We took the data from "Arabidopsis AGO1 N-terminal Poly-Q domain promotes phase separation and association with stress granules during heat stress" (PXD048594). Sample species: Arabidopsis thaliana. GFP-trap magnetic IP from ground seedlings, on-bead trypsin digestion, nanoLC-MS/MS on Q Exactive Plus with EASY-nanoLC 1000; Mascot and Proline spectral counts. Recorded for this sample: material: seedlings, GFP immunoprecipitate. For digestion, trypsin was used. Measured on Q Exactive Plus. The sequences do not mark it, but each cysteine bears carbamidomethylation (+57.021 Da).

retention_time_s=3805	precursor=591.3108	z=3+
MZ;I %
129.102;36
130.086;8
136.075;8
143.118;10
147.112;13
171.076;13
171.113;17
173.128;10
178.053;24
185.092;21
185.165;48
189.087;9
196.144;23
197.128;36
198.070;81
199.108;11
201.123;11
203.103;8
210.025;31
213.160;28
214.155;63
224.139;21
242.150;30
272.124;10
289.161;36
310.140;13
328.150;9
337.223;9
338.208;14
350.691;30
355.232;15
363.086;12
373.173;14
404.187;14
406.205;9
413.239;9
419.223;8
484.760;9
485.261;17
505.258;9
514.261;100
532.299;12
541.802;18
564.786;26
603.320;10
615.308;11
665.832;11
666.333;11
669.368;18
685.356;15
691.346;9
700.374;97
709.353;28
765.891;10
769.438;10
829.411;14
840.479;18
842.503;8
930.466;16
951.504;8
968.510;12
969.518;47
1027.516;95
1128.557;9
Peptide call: QLLSTTTPTEPAKDGGR (confident)
Modifications: none
Monoisotopic mass: 1770.9112 Da
Peak identities:
514.261,y10(2+)
700.374,y7
1027.516,y10
214.155,a2
289.161,y3
350.691,y7(2+)
242.150,b2
709.353,y14(2+)
564.786,y11(2+)
224.139,b2-H2O
185.092,internal TT-H2O
171.113,internal TP-CO
930.466,y9
355.232,b3
829.411,y8
338.208,b3-NH3
404.187,y4
310.140,internal PTE-H2O
171.076,internal ST-H2O
615.308,y12(2+)
666.333,y13(2+)+i
665.832,y13(2+)
201.123,internal LS
199.108,internal TP
603.320,y6
765.891,y15(2+)
173.128,internal LS-CO
189.087,internal ST
1128.557,y11
505.258,y10-H2O(2+)
406.205,y8-H2O(2+)
328.150,internal PTE
337.223,b3-H2O
203.103,internal TT
Probably mixed in: VLEAVHIASNK (2+, m/z 590.84): y1 147.112, b2 213.160, b4 413.239, y4 419.223, y6 669.368, y9 968.510